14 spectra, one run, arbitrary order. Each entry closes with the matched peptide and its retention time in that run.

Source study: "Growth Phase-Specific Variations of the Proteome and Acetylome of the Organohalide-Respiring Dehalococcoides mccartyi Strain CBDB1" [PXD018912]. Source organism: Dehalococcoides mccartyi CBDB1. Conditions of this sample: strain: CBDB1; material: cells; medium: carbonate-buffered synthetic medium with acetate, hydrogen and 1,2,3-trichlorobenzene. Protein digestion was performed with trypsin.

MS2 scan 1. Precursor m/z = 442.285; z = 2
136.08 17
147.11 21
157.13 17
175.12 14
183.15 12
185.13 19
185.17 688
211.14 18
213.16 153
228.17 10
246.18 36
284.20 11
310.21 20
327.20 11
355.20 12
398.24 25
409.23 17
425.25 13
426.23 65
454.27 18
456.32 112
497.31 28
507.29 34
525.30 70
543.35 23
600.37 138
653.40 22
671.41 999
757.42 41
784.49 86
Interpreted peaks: 147.11 is y1; 246.18 is y2; 456.32 is y4; 543.35 is y5; 600.37 is y6; 671.41 is y7; 784.49 is y8; 213.16 is b2; 284.20 is b3; 525.30 is b6; 228.17 is y2-H2O; 653.40 is y7-H2O; 327.20 is y7-H2O(2+); 507.29 is b6-H2O; 185.17 is a2; 497.31 is a6; 157.13 is int(IA-CO); 183.15 is int(PL-CO); 185.13 is int(IA); 211.14 is int(PL); 310.21 is int(PLV); 355.20 is int(GSPL)
ID: VIAGSPLVK 99%
tR = 36.5 min

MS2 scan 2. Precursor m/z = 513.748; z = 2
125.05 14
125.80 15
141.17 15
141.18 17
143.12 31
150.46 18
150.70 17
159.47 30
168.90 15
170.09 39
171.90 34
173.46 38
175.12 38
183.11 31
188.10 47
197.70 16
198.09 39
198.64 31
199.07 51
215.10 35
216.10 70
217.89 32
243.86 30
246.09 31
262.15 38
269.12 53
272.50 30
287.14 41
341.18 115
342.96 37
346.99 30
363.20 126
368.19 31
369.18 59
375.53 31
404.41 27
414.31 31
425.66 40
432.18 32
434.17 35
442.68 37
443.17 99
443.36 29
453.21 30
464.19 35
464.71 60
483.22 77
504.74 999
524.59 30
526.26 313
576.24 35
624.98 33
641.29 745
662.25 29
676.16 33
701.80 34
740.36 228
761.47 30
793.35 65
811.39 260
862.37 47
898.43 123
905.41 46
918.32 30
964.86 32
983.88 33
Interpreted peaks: 175.12 is y1; 262.15 is y2; 363.20 is y3; 526.26 is y4; 641.29 is y5; 740.36 is y6; 811.39 is y7; 898.43 is y8; 216.10 is b2; 287.14 is b3; 198.09 is b2-H2O; 199.07 is b2-NH3; 269.12 is b3-H2O; 368.19 is b4-H2O; 369.18 is b4-NH3; 483.22 is b5-H2O; 188.10 is a2; 504.74 is p-H2O(2+); 215.10 is int(VD)
ID: QSAVDYTSR 99%
tR = 21.0 min

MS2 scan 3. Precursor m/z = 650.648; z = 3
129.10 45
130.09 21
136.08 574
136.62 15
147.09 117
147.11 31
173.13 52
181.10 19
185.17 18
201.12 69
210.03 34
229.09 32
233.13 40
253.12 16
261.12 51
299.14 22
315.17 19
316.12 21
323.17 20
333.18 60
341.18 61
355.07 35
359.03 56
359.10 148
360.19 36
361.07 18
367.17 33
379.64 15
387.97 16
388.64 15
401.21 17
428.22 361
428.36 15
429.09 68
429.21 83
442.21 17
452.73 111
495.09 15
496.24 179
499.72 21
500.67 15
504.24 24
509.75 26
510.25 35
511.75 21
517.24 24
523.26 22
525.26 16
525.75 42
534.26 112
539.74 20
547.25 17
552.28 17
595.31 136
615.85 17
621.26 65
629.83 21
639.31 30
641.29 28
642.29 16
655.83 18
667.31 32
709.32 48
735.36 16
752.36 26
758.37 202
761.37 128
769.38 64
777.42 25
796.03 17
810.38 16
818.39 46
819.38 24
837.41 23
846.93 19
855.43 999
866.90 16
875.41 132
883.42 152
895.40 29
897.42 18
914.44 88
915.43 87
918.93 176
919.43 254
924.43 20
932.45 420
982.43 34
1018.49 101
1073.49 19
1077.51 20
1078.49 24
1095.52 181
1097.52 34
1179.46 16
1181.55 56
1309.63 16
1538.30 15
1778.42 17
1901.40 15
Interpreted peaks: 147.11 is y1; 333.18 is y3; 496.24 is y4; 595.31 is y5; 758.37 is y6; 855.43 is y7; 428.22 is y7(2+); 1018.49 is y8; 509.75 is y8(2+); 1181.55 is y9; 761.37 is y12(2+); 818.39 is y13(2+); 875.41 is y14(2+); 918.93 is y15(2+); 201.12 is b2; 315.17 is b3; 429.21 is b4; 641.29 is b6; 769.38 is b7; 932.45 is b8; 1095.52 is b9; 129.10 is y1-H2O; 130.09 is y1-NH3; 837.41 is y7-H2O; 866.90 is y14-NH3(2+); 752.36 is b7-NH3; 914.44 is b8-H2O; 915.43 is b8-NH3; 1077.51 is b9-H2O; 1078.49 is b9-NH3; 539.74 is b9-NH3(2+); 173.13 is a2; 401.21 is a4; 229.09 is int(NN); 233.13 is int(YP-CO); 261.12 is int(YP); 316.12 is int(SNN); 341.18 is int(PDK); 360.19 is int(PYV); 504.24 is int(PDKY); 523.26 is int(YPYV); 552.28 is int(KYYP); 667.31 is int(PDKYY); 709.32 is int(PYVYGE); 136.08 is imm(Y); 919.43 is y15(2+) M+1
ID: LSNNPDKYYPYVYGEK 99%
tR = 56.5 min

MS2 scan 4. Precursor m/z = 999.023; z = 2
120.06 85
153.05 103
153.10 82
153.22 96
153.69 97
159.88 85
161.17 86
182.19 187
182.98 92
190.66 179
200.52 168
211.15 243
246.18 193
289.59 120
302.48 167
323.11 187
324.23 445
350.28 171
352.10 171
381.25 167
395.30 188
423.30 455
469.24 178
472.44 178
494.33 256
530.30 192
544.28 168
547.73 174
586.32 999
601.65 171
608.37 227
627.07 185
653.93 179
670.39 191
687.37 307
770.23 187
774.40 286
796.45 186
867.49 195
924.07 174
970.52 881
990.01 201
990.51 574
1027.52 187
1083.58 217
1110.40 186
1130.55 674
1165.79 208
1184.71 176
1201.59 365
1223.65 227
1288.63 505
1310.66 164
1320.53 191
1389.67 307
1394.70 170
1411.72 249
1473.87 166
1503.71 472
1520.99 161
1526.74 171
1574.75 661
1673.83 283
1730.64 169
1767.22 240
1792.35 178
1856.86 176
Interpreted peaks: 246.18 is y2; 586.32 is y5; 687.37 is y6; 774.40 is y7; 970.52 is y9; 1130.55 is y10; 1201.59 is y11; 1288.63 is y12; 1389.67 is y13; 1503.71 is y14; 1574.75 is y15; 1673.83 is y16; 211.15 is b2; 324.23 is b3; 423.30 is b4; 494.33 is b5; 608.37 is b6; 796.45 is b8; 867.49 is b9; 1027.52 is b10; 1223.65 is b12; 1310.66 is b13; 1411.72 is b14; 1394.70 is b14-NH3; 395.30 is a4; 990.01 is p-H2O(2+); 990.51 is p-NH3(2+); 381.25 is int(PLVA)
ID: IPLVANTSAC[Carbamidomethyl]PVSTPQDVK 99%
tR = 60.7 min

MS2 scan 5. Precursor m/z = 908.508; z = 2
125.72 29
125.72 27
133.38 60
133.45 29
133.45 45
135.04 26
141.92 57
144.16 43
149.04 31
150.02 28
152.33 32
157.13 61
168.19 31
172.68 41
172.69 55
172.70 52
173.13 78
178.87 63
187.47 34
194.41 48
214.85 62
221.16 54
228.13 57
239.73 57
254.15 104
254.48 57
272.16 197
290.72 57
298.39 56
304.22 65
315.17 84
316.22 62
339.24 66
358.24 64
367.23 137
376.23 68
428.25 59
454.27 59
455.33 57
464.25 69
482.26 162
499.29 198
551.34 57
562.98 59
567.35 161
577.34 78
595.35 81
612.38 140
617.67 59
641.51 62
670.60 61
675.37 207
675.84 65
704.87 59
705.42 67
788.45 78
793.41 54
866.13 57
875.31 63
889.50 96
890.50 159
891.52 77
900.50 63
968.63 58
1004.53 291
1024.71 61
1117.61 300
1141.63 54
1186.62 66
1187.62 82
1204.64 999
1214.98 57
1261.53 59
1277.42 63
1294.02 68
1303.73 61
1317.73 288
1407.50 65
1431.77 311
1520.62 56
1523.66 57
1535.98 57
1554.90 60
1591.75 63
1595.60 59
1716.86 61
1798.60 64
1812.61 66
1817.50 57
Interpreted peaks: 675.37 is y6; 788.45 is y7; 889.50 is y8; 1004.53 is y9; 1117.61 is y10; 1204.64 is y11; 1317.73 is y12; 1431.77 is y13; 272.16 is b3; 499.29 is b5; 612.38 is b6; 1187.62 is y11-NH3; 254.15 is b3-H2O; 367.23 is b4-H2O; 482.26 is b5-NH3; 595.35 is b6-NH3; 157.13 is a2; 228.13 is int(LN); 315.17 is int(SLN); 428.25 is int(SLNI)
ID: LASLNISIDTLSAEQIK 99%
tR = 85.5 min

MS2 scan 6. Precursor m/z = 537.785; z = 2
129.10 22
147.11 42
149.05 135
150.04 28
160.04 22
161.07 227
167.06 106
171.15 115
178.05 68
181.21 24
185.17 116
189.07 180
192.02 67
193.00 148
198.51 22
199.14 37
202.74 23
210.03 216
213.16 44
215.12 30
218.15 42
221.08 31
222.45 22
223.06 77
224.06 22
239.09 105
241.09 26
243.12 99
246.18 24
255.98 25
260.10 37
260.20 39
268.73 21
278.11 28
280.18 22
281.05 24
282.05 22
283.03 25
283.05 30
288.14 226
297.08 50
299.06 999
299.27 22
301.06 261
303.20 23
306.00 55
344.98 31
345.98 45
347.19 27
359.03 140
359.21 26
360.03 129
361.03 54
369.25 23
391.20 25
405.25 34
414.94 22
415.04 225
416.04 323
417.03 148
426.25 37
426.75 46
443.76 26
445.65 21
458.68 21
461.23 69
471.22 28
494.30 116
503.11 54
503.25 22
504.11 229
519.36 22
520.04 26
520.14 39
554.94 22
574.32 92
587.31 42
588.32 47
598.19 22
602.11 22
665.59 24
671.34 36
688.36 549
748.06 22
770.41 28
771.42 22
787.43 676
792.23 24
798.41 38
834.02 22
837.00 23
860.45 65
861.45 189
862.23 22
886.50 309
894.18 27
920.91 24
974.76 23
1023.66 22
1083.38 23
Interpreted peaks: 147.11 is y1; 218.15 is y2; 347.19 is y3; 461.23 is y4; 574.32 is y5; 688.36 is y6; 787.43 is y7; 886.50 is y8; 443.76 is y8(2+); 189.07 is b2; 288.14 is b3; 129.10 is y1-H2O; 671.34 is y6-NH3; 770.41 is y7-NH3; 161.07 is a2; 471.22 is int(NLNE)
ID: GMVVNLNEAK 99%
tR = 43.9 min

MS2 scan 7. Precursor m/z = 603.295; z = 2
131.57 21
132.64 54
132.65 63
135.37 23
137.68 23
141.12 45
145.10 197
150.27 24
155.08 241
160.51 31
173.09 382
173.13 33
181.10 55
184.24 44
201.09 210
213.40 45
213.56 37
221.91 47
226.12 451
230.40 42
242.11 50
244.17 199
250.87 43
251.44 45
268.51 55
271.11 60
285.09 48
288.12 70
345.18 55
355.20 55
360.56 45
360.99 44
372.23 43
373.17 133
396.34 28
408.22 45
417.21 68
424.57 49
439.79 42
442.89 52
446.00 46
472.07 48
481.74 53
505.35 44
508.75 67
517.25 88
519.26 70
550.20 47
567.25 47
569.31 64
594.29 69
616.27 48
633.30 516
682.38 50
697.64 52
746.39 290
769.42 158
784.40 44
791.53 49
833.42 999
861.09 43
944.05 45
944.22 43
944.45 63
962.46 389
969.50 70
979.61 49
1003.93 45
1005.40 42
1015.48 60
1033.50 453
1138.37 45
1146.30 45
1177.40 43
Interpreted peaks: 244.17 is y2; 372.23 is y3; 519.26 is y4; 633.30 is y5; 746.39 is y6; 833.42 is y7; 417.21 is y7(2+); 962.46 is y8; 481.74 is y8(2+); 1033.50 is y9; 517.25 is y9(2+); 173.09 is b2; 373.17 is b4; 355.20 is y3-NH3; 569.31 is y5-CH4SO; 616.27 is y5-NH3; 682.38 is y6-CH4SO; 769.42 is y7-CH4SO; 944.45 is y8-H2O; 969.50 is y9-CH4SO; 155.08 is b2-H2O; 226.12 is b3-H2O; 145.10 is a2; 345.18 is a4; 594.29 is p-H2O(2+); 201.09 is int(AE); 288.12 is int(AES)
ID: ATAESLNM[Oxidation]QPK 99%
tR = 18.8 min

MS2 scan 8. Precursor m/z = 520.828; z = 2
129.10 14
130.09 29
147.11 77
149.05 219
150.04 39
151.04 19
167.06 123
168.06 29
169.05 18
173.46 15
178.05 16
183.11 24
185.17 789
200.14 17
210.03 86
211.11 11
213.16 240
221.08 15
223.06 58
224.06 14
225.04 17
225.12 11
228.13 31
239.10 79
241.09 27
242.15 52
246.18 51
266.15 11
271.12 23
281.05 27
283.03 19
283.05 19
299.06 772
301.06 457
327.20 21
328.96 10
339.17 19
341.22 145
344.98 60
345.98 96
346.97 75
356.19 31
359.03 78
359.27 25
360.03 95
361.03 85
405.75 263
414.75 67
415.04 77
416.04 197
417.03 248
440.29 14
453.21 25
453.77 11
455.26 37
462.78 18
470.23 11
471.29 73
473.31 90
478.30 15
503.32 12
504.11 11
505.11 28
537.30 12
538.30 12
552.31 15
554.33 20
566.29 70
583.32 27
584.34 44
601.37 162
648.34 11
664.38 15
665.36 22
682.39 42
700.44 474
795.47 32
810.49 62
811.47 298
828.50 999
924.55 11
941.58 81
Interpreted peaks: 147.11 is y1; 246.18 is y2; 359.27 is y3; 473.31 is y4; 601.37 is y5; 700.44 is y6; 828.50 is y7; 414.75 is y7(2+); 941.58 is y8; 471.29 is y8(2+); 213.16 is b2; 341.22 is b3; 440.29 is b4; 682.39 is b6; 795.47 is b7; 129.10 is y1-H2O; 130.09 is y1-NH3; 584.34 is y5-NH3; 811.47 is y7-NH3; 924.55 is y8-NH3; 462.78 is y8-NH3(2+); 664.38 is b6-H2O; 665.36 is b6-NH3; 185.17 is a2; 200.14 is int(QV-CO); 228.13 is int(QV); 242.15 is int(IQ); 327.20 is int(NLV); 356.19 is int(QVQ); 455.26 is int(VQNL); 470.23 is int(QVQN)
ID: VIQVQNLVK 99%
tR = 51.9 min

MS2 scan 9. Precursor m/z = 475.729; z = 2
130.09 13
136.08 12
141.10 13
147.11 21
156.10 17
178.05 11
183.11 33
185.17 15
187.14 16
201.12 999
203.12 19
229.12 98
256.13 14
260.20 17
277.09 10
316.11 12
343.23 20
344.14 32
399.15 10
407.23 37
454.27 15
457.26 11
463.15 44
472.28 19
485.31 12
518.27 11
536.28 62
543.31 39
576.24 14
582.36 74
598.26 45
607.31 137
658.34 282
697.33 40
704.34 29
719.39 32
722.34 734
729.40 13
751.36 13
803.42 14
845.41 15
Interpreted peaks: 147.11 is y1; 260.20 is y2; 407.23 is y3; 536.28 is y4; 607.31 is y5; 722.34 is y6; 229.12 is b2; 344.14 is b3; 130.09 is y1-NH3; 343.23 is y3-CH4SO; 472.28 is y4-CH4SO; 518.27 is y4-H2O; 543.31 is y5-CH4SO; 658.34 is y6-CH4SO; 201.12 is a2; 277.09 is int(EM[Oxidation]); 316.11 is int(DAE); 463.15 is int(DAEM[Oxidation])
ID: DIDAEM[Oxidation]LK 99%
tR = 34.2 min

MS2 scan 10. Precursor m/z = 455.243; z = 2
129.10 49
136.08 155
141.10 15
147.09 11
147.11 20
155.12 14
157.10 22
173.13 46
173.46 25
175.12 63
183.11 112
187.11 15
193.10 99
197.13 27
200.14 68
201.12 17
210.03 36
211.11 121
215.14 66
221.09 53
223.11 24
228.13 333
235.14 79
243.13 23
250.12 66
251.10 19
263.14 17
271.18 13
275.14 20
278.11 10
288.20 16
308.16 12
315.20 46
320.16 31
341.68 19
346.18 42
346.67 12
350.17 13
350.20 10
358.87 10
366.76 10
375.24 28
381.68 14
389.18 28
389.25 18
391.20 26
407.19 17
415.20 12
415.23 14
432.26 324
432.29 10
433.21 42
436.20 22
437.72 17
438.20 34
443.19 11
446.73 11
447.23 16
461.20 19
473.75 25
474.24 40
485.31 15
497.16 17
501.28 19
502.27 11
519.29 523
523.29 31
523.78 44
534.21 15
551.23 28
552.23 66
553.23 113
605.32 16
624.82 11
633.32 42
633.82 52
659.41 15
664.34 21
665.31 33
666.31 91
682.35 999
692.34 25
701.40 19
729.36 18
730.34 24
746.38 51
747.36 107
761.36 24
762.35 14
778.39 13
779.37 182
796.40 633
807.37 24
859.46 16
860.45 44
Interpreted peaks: 175.12 is y1; 288.20 is y2; 375.24 is y3; 432.26 is y4; 519.29 is y5; 682.35 is y6; 341.68 is y6(2+); 796.40 is y7; 228.13 is b2; 391.20 is b3; 271.18 is y2-NH3; 415.23 is y4-NH3; 501.28 is y5-H2O; 502.27 is y5-NH3; 664.34 is y6-H2O; 778.39 is y7-H2O; 779.37 is y7-NH3; 211.11 is b2-NH3; 461.20 is b4-NH3; 200.14 is a2; 446.73 is p-NH3(2+); 173.13 is int(SI-CO); 183.11 is int(SI-H2O); 201.12 is int(SI); 223.11 is int(YS-CO); 250.12 is int(NY-CO); 251.10 is int(YS); 278.11 is int(NY); 136.08 is imm(Y)
ID: INYSGSIR 99%
tR = 29.2 min

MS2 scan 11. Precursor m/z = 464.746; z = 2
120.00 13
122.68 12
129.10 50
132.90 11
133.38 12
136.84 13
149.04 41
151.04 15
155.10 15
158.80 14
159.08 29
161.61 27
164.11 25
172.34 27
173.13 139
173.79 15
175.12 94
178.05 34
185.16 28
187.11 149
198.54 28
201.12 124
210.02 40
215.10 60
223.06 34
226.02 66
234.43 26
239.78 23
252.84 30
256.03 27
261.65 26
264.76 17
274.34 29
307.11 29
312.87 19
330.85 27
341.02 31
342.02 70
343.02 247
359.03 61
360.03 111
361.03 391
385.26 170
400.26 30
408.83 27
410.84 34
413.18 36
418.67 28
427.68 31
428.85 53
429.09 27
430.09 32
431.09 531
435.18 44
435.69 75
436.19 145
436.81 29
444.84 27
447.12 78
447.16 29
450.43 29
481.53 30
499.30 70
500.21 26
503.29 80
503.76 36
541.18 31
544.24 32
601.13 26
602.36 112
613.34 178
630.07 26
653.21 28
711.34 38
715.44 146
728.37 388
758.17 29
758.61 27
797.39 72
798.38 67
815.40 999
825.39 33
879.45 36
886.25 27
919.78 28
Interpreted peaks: 175.12 is y1; 385.26 is y3; 499.30 is y4; 613.34 is y5; 728.37 is y6; 815.40 is y7; 201.12 is b2; 711.34 is y6-NH3; 797.39 is y7-H2O; 798.38 is y7-NH3; 173.13 is a2
ID: ISDNNPIR 99%
tR = 23.0 min

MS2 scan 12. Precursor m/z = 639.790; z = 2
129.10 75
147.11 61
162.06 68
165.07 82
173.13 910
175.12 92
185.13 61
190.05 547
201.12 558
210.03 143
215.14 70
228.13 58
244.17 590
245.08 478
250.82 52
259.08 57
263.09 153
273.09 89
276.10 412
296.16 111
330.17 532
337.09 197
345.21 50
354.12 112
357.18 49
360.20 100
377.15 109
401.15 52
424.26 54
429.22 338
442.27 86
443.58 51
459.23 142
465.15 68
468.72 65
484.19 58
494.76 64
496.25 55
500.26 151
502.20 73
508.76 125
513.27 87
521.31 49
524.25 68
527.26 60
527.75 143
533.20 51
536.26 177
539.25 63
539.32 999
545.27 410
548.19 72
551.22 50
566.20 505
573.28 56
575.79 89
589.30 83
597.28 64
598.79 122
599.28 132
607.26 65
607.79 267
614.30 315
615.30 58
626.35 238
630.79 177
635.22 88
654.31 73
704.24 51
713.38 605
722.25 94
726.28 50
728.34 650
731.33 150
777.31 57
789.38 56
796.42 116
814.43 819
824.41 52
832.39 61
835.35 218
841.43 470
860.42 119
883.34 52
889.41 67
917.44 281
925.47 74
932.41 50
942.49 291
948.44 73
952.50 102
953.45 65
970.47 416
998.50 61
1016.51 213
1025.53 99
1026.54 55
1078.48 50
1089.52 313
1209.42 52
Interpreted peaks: 147.11 is y1; 244.17 is y2; 345.21 is y3; 442.27 is y4; 539.32 is y5; 626.35 is y6; 713.38 is y7; 814.43 is y8; 942.49 is y9; 1089.52 is y10; 545.27 is y10(2+); 190.05 is b1; 337.09 is b2; 465.15 is b3; 566.20 is b4; 129.10 is y1-H2O; 424.26 is y4-H2O; 521.31 is y5-H2O; 796.42 is y8-H2O; 925.47 is y9-NH3; 1025.53 is y10-CH4SO; 513.27 is y10-CH4SO(2+); 536.26 is y10-H2O(2+); 273.09 is b2-CH4SO; 502.20 is b4-CH4SO; 548.19 is b4-H2O; 635.22 is b5-H2O; 722.25 is b6-H2O; 162.06 is a1; 607.79 is p-CH4SO(2+); 630.79 is p-H2O(2+); 296.16 is int(PPT); 377.15 is int(M[Oxidation]QT)
ID: [Acetyl]-M[Oxidation]M[Oxidation]QTSSPPTPK 99%
tR = 26.3 min

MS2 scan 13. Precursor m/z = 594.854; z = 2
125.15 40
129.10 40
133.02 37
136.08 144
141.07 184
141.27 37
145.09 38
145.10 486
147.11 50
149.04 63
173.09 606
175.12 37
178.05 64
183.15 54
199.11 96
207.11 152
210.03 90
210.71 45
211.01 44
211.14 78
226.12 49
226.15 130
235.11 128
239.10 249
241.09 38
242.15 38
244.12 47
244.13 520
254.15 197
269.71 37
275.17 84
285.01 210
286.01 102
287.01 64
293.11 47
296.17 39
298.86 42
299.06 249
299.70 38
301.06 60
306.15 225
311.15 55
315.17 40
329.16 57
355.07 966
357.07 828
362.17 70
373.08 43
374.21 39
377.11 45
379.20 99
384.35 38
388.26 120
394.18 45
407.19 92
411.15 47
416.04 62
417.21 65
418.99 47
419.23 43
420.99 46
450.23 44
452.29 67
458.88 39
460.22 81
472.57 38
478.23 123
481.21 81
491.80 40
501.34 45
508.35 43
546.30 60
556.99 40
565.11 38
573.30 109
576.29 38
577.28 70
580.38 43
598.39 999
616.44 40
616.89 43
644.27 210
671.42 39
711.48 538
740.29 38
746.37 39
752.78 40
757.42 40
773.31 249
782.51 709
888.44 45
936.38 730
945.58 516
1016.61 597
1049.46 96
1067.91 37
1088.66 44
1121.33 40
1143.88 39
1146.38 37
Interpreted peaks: 147.11 is y1; 275.17 is y2; 388.26 is y3; 501.34 is y4; 598.39 is y5; 299.70 is y5(2+); 711.48 is y6; 782.51 is y7; 945.58 is y8; 1016.61 is y9; 173.09 is b2; 244.13 is b3; 407.19 is b4; 478.23 is b5; 129.10 is y1-H2O; 226.12 is b3-H2O; 460.22 is b5-H2O; 573.30 is b6-H2O; 145.10 is a2; 379.20 is a4; 450.23 is a5; 183.15 is int(LP-CO); 207.11 is int(AY-CO); 211.14 is int(LP); 235.11 is int(AY); 242.15 is int(IQ); 306.15 is int(AAY); 419.23 is int(AYAL); 452.29 is int(PIIQ); 136.08 is imm(Y)
ID: TAAYALPIIQK 99%
tR = 63.2 min

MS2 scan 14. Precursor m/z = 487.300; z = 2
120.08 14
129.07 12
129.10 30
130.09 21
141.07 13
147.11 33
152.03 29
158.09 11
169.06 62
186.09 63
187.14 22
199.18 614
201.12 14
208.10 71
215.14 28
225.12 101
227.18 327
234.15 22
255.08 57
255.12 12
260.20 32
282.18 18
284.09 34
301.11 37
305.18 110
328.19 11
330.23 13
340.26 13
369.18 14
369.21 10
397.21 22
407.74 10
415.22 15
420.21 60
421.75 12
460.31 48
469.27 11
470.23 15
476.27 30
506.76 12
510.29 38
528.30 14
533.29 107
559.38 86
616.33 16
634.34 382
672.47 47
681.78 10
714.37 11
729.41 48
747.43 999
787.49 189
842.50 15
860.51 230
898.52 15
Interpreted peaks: 147.11 is y1; 305.18 is y3; 420.21 is y4; 533.29 is y5; 634.34 is y6; 747.43 is y7; 860.51 is y8; 227.18 is b2; 340.26 is b3; 129.10 is y1-H2O; 130.09 is y1-NH3; 616.33 is y6-H2O; 729.41 is y7-H2O; 842.50 is y8-H2O; 421.75 is y8-H2O(2+); 199.18 is a2; 187.14 is int(IT-CO); 215.14 is int(IT)
ID: ILITLDGTK 99%
Another precursor seems to contribute: GQDIVSIIK [z=2] - 186.09 is b2; 260.20 is y2; 301.11 is b3; 460.31 is y4; 559.38 is y5; 672.47 is y6; 787.49 is y7
tR = 56.7 min